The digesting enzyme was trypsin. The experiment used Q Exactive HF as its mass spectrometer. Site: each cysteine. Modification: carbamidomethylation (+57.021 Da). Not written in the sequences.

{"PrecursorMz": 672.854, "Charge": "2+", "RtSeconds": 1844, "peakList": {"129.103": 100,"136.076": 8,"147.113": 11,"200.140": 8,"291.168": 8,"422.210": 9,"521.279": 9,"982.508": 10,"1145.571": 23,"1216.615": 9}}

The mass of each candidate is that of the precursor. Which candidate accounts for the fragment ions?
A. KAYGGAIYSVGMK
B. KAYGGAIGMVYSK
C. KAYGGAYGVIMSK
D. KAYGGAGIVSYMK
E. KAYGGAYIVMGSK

(E)

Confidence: 99%
Fragment annotation:
- y1-H2O, 129.103
- imm(Y), 136.076
- y1, 147.113
- b2, 200.140
- y3, 291.168
- y4, 422.210
- y5, 521.279
- y10, 982.508
- y11, 1145.571
- y12, 1216.615